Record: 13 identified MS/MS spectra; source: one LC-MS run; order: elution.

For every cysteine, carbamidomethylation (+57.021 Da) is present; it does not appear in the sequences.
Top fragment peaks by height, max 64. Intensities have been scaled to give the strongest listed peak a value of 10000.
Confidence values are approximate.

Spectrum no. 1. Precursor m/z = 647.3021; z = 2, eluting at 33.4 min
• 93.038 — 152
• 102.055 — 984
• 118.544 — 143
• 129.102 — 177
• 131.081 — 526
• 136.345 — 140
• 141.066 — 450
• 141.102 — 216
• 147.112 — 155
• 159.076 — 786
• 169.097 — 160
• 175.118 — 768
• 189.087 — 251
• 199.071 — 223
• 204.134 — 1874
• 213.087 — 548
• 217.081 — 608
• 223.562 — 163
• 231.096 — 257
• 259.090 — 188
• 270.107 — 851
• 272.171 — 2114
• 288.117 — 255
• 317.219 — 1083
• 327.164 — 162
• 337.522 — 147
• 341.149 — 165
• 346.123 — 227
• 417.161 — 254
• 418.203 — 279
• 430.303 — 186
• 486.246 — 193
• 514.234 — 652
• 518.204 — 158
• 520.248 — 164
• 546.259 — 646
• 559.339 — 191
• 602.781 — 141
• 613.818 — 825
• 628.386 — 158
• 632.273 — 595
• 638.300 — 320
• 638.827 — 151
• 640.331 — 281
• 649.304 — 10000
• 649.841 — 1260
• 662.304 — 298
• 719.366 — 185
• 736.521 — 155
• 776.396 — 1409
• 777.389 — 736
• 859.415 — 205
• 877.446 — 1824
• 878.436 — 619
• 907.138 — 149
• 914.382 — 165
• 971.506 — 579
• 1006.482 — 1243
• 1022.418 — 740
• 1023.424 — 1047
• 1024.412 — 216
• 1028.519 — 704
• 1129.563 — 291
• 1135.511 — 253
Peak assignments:
m/z 175.12: y1 +R
m/z 272.17: y2 +P
m/z 1006.48: y7
m/z 1135.51: y8 +E
m/z 159.08: b2 +TG
m/z 288.12: b3 +E
m/z 1022.42: b8
m/z 141.07: b2-18
m/z 270.11: b3-18
m/z 131.08: a2
m/z 638.30: precursor-18^2
m/z 102.06: E immonium
Top hit: TGEWYNRDPR (0.90)
Mass error: -0.1 ppm | Organism: Synechocystis sp. | Measured neutral mass: 1292.590 Da

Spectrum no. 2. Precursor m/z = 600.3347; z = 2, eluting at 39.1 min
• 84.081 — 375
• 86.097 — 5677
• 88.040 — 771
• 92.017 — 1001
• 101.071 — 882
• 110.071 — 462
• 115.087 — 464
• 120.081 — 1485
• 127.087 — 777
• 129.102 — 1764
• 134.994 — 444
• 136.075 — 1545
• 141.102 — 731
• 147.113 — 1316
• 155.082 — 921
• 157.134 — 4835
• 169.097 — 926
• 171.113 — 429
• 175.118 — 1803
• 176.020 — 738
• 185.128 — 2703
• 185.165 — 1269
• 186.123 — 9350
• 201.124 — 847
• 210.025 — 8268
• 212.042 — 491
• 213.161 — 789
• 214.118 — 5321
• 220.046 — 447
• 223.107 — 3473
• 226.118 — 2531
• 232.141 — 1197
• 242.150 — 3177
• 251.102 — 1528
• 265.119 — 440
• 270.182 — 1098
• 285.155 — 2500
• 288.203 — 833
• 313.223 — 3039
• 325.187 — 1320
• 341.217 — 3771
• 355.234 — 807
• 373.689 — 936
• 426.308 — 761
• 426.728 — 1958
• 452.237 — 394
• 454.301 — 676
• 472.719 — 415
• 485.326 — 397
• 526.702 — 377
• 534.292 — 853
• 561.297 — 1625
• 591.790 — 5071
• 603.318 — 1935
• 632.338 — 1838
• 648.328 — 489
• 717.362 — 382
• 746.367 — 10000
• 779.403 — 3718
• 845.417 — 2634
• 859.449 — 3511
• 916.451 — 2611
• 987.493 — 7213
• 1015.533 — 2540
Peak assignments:
m/z 147.11: y1 +K
m/z 534.29: y5
m/z 746.37: y7 +PD
m/z 373.69: y7^2
m/z 859.45: y8 +I
m/z 1015.53: y10 +GV
m/z 185.13: b2 +AI
m/z 242.15: b3 +G
m/z 341.22: b4 +V
m/z 454.30: b5 +I
m/z 129.10: y1-18
m/z 201.12: y2-17
m/z 157.13: a2
m/z 313.22: a4
m/z 426.31: a5
m/z 270.18: int IGV
m/z 84.08: K-17 immonium
m/z 86.10: L/I immonium
m/z 88.04: D immonium
Top hit: AIGVIPDTTNAK (0.99)
Mass error: -0.8 ppm | Organism: Synechocystis sp. | Measured neutral mass: 1198.655 Da

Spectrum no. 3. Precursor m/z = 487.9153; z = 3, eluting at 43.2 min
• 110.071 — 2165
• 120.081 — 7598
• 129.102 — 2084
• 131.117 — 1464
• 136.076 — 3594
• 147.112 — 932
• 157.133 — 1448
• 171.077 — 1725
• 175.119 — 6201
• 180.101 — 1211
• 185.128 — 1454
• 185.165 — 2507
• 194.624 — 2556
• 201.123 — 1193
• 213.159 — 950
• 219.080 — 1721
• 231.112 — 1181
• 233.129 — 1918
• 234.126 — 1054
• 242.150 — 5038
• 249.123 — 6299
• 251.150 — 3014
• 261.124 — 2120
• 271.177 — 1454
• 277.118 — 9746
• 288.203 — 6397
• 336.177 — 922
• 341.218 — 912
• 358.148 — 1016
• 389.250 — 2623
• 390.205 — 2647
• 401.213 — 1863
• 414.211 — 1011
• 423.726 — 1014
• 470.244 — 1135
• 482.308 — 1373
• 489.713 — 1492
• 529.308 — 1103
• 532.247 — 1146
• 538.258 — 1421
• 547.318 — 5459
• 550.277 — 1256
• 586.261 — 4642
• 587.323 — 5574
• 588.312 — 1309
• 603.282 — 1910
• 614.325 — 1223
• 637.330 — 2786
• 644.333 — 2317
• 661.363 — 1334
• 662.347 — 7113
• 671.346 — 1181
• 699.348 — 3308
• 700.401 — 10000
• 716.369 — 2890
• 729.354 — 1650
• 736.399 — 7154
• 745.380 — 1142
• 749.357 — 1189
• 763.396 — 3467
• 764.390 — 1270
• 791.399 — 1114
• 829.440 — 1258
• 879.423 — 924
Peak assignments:
m/z 175.12: y1 +R
m/z 288.20: y2 +L
m/z 389.25: y3 +T
m/z 547.32: y5 +GT
m/z 662.35: y6 +D
m/z 763.40: y7 +T
m/z 251.15: b2 +LH
m/z 414.21: b3 +Y
m/z 586.26: b5 +GD
m/z 699.35: b6 +L
m/z 271.18: y2-17
m/z 529.31: y5-18
m/z 644.33: y6-18
m/z 745.38: y7-18
m/z 671.35: a6
m/z 358.15: int HYG
m/z 110.07: H immonium
m/z 136.08: Y immonium
Top hit: LHYGDLTDGTTLR (0.99)
Mass error: -1.3 ppm | Organism: Synechocystis sp. | Measured neutral mass: 1460.724 Da

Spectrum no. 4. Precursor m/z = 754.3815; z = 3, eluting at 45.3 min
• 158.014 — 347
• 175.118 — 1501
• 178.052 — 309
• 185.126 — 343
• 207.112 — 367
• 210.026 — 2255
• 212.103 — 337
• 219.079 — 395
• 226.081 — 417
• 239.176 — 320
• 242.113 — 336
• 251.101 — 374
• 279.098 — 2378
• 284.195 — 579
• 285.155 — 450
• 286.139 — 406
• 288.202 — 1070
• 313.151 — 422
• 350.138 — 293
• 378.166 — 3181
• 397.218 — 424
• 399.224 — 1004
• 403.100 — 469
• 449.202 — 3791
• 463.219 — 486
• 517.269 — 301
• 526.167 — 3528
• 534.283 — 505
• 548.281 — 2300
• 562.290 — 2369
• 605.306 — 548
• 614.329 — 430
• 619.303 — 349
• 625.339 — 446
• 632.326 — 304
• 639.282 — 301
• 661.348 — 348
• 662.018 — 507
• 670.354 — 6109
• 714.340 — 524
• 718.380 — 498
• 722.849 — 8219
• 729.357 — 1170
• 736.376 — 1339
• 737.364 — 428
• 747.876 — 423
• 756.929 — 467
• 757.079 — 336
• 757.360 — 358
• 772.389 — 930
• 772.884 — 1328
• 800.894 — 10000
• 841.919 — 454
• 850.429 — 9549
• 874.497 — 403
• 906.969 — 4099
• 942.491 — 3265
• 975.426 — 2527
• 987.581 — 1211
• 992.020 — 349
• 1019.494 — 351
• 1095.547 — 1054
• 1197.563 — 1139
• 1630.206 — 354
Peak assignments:
m/z 175.12: y1 +R
m/z 1095.55: y10
m/z 548.28: y10^2
m/z 722.85: y13^2 +PHD
m/z 772.39: y14^2 +V
m/z 800.89: y15^2 +G
m/z 850.43: y16^2 +V
m/z 906.97: y17^2 +I
m/z 942.49: y18^2 +A
m/z 992.02: y19^2 +V
m/z 279.10: b2 +YD
m/z 378.17: b3 +V
m/z 449.20: b4 +A
m/z 562.29: b5 +I
m/z 661.35: b6 +V
m/z 718.38: b7 +G
m/z 207.11: y4-17^2
m/z 714.34: y13-17^2
m/z 841.92: y16-17^2
m/z 517.27: b10-18^2
m/z 747.88: b15-18^2
m/z 251.10: a2
m/z 185.13: int AI
m/z 284.20: int VAI
m/z 286.14: int DVA
m/z 399.22: int DVAI
m/z 772.88: y14^2 isotope
Top hit: YDVAIVGVPHDSGTTYRPGTR (0.90)
Mass error: -0.4 ppm | Organism: Synechocystis sp. | Measured neutral mass: 2260.123 Da

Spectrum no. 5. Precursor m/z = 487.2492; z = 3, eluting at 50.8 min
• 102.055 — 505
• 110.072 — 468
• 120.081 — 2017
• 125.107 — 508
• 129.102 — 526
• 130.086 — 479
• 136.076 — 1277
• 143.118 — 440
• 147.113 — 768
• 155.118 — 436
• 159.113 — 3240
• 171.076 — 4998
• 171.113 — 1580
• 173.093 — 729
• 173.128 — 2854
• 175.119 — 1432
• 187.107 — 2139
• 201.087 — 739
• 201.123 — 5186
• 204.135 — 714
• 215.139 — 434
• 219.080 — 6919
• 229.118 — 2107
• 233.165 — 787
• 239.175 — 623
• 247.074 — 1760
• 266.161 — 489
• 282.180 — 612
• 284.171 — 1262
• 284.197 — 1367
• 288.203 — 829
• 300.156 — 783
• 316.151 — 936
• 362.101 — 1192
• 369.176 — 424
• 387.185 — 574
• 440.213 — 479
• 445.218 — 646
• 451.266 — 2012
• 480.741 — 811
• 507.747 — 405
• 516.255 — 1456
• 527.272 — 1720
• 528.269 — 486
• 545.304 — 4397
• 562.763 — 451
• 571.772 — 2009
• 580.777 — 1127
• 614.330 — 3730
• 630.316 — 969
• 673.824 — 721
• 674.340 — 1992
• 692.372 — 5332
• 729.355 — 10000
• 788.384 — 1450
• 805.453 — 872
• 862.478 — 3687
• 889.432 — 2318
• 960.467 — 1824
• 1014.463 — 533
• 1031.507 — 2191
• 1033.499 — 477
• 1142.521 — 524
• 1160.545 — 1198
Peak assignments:
m/z 147.11: y1 +K
m/z 284.17: y2 +H
m/z 527.27: y4 +GW
m/z 674.34: y5 +F
m/z 788.38: y6 +N
m/z 889.43: y7 +T
m/z 445.22: y7^2
m/z 960.47: y8 +A
m/z 480.74: y8^2
m/z 1031.51: y9 +A
m/z 516.26: y9^2
m/z 1160.55: y10 +E
m/z 580.78: y10^2
m/z 630.32: y11^2 +V
m/z 673.82: y12^2 +S
m/z 201.12: b2 +LS
m/z 129.10: y1-18
m/z 130.09: y1-17
m/z 266.16: y2-18
m/z 507.75: y9-17^2
m/z 571.77: y10-18^2
m/z 282.18: b3-18
m/z 173.13: a2
m/z 300.16: int VEA
m/z 316.15: int SVE
m/z 387.19: int SVEA
m/z 102.06: E immonium
m/z 110.07: H immonium
m/z 120.08: F immonium
Top hit: LSVEAATNFGWHK (0.99)
Mass error: +0.1 ppm | Organism: Synechocystis sp. | Measured neutral mass: 1458.726 Da

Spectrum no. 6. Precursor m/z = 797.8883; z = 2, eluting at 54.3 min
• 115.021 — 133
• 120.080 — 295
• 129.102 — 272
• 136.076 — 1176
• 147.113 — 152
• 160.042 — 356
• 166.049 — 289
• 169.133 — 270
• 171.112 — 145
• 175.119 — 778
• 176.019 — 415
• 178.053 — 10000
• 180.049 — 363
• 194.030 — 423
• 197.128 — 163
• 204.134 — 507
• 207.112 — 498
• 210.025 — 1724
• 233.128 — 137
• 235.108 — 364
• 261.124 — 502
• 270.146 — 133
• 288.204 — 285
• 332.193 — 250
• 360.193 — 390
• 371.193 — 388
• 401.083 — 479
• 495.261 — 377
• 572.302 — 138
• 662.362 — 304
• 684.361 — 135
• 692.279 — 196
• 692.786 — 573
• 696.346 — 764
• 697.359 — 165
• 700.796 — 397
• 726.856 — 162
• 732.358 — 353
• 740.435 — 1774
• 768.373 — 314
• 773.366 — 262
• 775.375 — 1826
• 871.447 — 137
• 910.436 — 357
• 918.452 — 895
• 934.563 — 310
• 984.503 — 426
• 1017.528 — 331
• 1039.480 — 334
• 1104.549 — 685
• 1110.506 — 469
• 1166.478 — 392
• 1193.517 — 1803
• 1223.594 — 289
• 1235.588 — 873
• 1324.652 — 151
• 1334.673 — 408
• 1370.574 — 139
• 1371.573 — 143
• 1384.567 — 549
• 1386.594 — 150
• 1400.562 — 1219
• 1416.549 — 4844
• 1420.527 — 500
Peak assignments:
m/z 175.12: y1 +R
m/z 732.36: y6
m/z 918.45: y8 +SV
m/z 1017.53: y9 +V
m/z 1104.55: y10 +S
m/z 1235.59: y11 +M
m/z 1334.67: y12 +V
m/z 261.12: b2 +YP
m/z 360.19: b3 +V
m/z 233.13: a2
m/z 332.19: a3
m/z 136.08: Y immonium
Top hit: YPVMSVSVAEEEVR (0.90)
Mass error: -5.5 ppm | Organism: Synechocystis sp. | Measured neutral mass: 1593.762 Da

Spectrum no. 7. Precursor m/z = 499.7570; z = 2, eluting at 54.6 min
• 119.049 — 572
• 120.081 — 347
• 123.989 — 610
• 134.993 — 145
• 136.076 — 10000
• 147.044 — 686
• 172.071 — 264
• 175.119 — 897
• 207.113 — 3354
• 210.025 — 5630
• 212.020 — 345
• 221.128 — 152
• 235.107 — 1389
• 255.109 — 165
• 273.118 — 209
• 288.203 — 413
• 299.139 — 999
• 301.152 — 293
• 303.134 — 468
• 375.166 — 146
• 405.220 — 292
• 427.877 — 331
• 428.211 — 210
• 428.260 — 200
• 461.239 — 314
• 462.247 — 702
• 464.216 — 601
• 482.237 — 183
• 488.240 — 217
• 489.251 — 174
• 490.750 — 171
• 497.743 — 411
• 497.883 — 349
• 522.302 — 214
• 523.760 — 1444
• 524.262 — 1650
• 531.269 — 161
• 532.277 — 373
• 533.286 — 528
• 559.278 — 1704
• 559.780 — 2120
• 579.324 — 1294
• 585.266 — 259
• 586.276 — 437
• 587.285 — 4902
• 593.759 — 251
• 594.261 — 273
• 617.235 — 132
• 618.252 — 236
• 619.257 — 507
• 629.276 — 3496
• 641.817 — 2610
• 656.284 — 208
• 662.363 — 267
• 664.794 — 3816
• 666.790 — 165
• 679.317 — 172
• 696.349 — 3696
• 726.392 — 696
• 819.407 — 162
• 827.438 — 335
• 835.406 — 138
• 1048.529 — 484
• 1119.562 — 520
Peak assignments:
m/z 175.12: y1 +R
m/z 522.30: y4 +SLF
m/z 579.32: y5 +G
m/z 726.39: y6 +F
m/z 827.44: y7 +T
m/z 172.07: b2 +GN
m/z 273.12: b3 +T
m/z 405.22: y7-18^2
m/z 255.11: b3-18
m/z 490.75: precursor-18^2
m/z 120.08: F immonium
Top hit: GNTFGSLFR (0.90)
Mass error: +1.3 ppm | Organism: Synechocystis sp. | Measured neutral mass: 997.499 Da

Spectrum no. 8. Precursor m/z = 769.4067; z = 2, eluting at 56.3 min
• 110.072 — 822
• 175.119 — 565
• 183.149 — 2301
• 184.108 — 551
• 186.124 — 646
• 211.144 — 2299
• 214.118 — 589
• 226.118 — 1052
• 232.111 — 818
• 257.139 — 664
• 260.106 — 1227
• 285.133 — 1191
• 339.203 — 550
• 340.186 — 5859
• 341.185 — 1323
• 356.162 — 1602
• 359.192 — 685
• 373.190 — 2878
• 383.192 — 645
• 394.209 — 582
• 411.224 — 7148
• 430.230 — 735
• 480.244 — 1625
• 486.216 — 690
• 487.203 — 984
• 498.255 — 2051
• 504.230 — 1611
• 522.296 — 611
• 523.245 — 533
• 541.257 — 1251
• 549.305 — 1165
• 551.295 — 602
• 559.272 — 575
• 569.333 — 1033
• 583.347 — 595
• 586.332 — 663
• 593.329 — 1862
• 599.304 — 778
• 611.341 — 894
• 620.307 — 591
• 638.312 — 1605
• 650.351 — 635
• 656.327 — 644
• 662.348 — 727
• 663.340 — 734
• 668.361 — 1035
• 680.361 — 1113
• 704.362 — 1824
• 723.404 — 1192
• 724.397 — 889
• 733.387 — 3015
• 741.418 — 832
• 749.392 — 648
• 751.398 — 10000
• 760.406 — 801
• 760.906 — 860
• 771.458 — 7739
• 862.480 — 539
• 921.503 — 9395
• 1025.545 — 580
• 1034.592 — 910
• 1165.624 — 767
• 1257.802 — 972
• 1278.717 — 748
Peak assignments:
m/z 569.33: y5
m/z 921.50: y9
m/z 1034.59: y10 +I
m/z 1278.72: y12 +LM
m/z 260.11: b2 +QM
m/z 373.19: b3 +L
m/z 504.23: b4 +M
m/z 1165.62: b11
m/z 356.16: b3-17
m/z 486.22: b4-18
m/z 487.20: b4-17
m/z 599.30: b5-18
m/z 232.11: a2
m/z 760.41: precursor-18^2
m/z 760.91: precursor-17^2
m/z 549.31: int PGPTPV
Top hit: QMLMIPGPTPVPEK (0.90)
Mass error: -3.6 ppm | Organism: Synechocystis sp. | Measured neutral mass: 1536.799 Da

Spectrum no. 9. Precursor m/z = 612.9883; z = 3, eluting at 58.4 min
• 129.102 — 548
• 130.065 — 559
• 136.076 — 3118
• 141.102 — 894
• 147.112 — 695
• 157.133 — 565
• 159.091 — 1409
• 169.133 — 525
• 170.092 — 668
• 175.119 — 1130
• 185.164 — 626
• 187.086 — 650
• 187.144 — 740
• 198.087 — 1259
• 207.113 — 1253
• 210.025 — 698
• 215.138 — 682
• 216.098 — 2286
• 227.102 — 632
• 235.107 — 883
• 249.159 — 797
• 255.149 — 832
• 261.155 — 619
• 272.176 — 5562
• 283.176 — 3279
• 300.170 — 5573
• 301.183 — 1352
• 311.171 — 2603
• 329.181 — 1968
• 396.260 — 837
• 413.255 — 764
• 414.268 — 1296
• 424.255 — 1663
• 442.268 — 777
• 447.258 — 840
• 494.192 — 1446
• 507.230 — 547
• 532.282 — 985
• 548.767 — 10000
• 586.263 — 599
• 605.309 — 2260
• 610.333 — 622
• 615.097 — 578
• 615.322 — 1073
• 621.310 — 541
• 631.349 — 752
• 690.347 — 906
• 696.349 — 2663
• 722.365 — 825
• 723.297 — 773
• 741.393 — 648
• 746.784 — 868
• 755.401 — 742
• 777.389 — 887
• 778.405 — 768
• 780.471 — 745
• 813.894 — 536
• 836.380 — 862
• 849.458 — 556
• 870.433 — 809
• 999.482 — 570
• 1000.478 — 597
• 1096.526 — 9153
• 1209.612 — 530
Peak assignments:
m/z 147.11: y1 +K
m/z 261.16: y2 +N
m/z 741.39: y6
m/z 870.43: y7 +E
m/z 999.48: y8 +E
m/z 1096.53: y9 +P
m/z 548.77: y9^2
m/z 1209.61: y10 +I
m/z 605.31: y10^2
m/z 216.10: b3 +GGT
m/z 329.18: b4 +L
m/z 442.27: b5 +L
m/z 129.10: y1-18
m/z 198.09: b3-18
m/z 311.17: b4-18
m/z 424.26: b5-18
m/z 610.33: b6-18
m/z 414.27: a5
m/z 187.14: int TL-28
m/z 215.14: int TL
m/z 227.10: int PE
m/z 272.18: int LW-28
m/z 300.17: int LW
m/z 413.26: int LLW
m/z 723.30: int PEETHE
m/z 159.09: W immonium
m/z 1000.48: y8 isotope
Top hit: GGTLLWIPEETHEINK (0.99)
Mass error: +0.7 ppm | Organism: Synechocystis sp. | Measured neutral mass: 1835.943 Da

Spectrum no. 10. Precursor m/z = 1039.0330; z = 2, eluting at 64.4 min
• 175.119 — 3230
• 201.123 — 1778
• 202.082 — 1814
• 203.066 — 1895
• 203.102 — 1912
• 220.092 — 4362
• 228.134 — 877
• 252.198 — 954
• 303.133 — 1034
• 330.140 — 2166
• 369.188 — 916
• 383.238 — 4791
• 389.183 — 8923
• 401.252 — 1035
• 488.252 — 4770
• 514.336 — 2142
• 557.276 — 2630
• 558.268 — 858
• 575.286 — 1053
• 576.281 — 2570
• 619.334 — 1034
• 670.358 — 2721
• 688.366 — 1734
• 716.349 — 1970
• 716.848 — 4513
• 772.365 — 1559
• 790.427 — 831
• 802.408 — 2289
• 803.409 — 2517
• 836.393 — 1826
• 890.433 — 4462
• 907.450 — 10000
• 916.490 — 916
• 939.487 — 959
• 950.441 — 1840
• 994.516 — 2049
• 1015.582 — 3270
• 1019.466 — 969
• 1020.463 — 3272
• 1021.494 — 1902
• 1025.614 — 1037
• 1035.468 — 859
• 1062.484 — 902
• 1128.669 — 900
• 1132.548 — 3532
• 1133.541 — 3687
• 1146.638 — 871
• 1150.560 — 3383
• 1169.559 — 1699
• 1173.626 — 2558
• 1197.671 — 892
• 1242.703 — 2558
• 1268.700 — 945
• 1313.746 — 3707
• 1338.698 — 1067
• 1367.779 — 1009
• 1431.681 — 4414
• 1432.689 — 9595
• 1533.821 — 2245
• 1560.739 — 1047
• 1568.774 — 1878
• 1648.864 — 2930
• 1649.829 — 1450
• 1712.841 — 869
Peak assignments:
m/z 1015.58: y9
m/z 1128.67: y10 +L
m/z 1242.70: y11 +N
m/z 1313.75: y12 +A
m/z 1533.82: y14 +GY
m/z 1648.86: y15 +D
m/z 202.08: b2 +SN
m/z 330.14: b3 +Q
m/z 1062.48: b10
Top hit: SNQVDGYANLSEVQQALIK (0.90)
Mass error: +1.3 ppm | Organism: Synechocystis sp. | Measured neutral mass: 2076.051 Da

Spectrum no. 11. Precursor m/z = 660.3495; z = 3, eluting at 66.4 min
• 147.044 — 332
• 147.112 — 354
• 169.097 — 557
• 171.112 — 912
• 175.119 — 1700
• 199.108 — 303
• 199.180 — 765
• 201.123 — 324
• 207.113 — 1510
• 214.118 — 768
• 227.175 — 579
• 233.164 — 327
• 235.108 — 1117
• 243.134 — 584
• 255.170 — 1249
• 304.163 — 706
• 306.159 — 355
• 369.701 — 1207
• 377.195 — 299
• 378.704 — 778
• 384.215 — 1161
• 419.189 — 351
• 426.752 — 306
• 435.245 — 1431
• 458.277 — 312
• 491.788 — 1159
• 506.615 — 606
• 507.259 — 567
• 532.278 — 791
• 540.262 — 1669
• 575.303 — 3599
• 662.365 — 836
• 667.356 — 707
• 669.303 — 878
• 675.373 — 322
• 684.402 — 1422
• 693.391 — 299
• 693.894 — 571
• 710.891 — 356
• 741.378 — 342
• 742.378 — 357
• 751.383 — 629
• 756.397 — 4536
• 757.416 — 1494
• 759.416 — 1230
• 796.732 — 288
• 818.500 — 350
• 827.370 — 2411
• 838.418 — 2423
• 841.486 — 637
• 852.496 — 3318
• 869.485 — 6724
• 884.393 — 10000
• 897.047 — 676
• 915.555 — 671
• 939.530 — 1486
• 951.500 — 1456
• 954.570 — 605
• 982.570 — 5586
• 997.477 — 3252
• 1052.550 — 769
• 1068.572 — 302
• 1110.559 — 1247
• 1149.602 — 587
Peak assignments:
m/z 175.12: y1 +R
m/z 306.16: y2 +M
m/z 377.20: y3 +A
m/z 540.26: y4 +Y
m/z 669.30: y5 +E
m/z 827.37: y7 +AS
m/z 884.39: y8 +G
m/z 997.48: y9 +I
m/z 1110.56: y10 +L
m/z 532.28: y16^3
m/z 756.40: b8
m/z 378.70: b8^2
m/z 869.49: b9 +I
m/z 435.25: b9^2
m/z 982.57: b10 +L
m/z 491.79: b10^2
m/z 667.36: b7-18
m/z 369.70: b8-18^2
m/z 841.49: a9
m/z 954.57: a10
m/z 171.11: int IG
m/z 199.18: int IL-28
m/z 207.11: int YA-28
m/z 214.12: int GVG
m/z 227.18: int IL
m/z 235.11: int YA
Top hit: RIDGVGSAILIGASEYAMR (0.99)
Mass error: -2.0 ppm | Organism: Synechocystis sp. | Measured neutral mass: 1978.027 Da

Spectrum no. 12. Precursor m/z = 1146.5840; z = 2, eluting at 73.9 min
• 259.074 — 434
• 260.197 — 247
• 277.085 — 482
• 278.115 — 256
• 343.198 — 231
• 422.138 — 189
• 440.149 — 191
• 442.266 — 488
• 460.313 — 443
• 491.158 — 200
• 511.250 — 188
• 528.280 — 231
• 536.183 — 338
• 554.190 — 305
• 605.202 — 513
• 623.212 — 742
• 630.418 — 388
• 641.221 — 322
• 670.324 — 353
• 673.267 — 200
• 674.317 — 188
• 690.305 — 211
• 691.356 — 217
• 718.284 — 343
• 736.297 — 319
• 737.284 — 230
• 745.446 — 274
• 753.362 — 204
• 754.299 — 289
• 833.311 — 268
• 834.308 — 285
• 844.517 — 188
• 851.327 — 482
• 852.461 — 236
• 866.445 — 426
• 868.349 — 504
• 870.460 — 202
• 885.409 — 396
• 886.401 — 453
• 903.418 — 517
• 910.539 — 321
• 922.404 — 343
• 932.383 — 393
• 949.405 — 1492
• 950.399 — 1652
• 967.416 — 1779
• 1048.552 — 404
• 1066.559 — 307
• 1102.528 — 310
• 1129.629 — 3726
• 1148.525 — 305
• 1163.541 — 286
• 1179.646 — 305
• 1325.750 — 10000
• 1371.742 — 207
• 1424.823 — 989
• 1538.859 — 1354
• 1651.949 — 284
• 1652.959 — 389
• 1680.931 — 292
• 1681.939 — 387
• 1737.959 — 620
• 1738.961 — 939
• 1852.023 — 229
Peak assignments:
m/z 260.20: y2 +LK
m/z 460.31: y4 +TV
m/z 630.42: y6 +AV
m/z 745.45: y7 +D
m/z 844.52: y8 +V
m/z 1129.63: y11 +PGM
m/z 1325.75: y13 +PV
m/z 1424.82: y14 +V
m/z 1538.86: y15 +N
m/z 1651.95: y16 +L
m/z 1738.96: y17 +S
m/z 277.09: b2 +EM(+15.99)
m/z 440.15: b3 +Y
m/z 554.19: b4 +N
m/z 641.22: b5 +S
m/z 754.30: b6 +L
m/z 868.35: b7 +N
m/z 967.42: b8 +V
m/z 1163.54: b10 +PV
m/z 259.07: b2-18
m/z 422.14: b3-18
m/z 536.18: b4-18
m/z 623.21: b5-18
m/z 690.31: b6-64
m/z 736.30: b6-18
m/z 737.28: b6-17
m/z 851.33: b7-17
m/z 903.42: b8-64
m/z 949.41: b8-18
m/z 950.40: b8-17
m/z 278.12: int YN
m/z 1652.96: y16 isotope
Top hit: EM(+15.99)YNSLNVPVPGMVDAVTVLK (0.99)
Mass error: -0.3 ppm | Organism: Synechocystis sp. | Measured neutral mass: 2291.153 Da

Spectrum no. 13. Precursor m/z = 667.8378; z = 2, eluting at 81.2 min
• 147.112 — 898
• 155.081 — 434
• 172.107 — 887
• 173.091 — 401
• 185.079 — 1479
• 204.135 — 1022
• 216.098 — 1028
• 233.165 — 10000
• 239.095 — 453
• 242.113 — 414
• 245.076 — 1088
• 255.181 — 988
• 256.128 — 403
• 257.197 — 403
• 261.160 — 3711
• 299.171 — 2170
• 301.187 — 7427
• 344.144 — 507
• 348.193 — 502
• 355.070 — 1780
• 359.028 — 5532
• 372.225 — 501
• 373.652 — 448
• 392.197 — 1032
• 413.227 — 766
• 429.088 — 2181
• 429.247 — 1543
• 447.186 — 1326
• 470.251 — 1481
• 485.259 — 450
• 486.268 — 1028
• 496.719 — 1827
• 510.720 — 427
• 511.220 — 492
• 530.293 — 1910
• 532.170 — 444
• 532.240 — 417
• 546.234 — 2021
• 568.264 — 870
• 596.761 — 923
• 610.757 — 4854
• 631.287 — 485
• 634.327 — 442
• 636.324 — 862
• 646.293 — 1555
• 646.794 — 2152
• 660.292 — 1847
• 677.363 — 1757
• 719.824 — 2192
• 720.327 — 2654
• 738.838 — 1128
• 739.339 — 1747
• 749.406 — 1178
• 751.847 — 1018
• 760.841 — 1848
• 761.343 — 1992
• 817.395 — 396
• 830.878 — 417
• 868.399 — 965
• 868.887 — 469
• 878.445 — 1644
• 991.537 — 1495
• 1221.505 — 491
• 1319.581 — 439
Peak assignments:
m/z 147.11: y1 +K
m/z 392.20: y3 +NM
m/z 636.32: y5 +ML
m/z 749.41: y6 +I
m/z 878.45: y7 +E
m/z 991.54: y8 +L
m/z 245.08: b2 +ED
m/z 344.14: b3 +V
m/z 568.26: b5-18
Top hit: EDVLEIMLNMK (0.90)
Mass error: -0.8 ppm | Organism: Synechocystis sp. | Measured neutral mass: 1333.661 Da

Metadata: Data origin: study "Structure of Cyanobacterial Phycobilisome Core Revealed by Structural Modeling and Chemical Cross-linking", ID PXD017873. The sample was sourced from Synechocystis sp. PCC 6803 substr. GT-S. Sample details: treatment: BS3 chemical cross-linking. The digestion used trypsin. Measured on Q Exactive HF.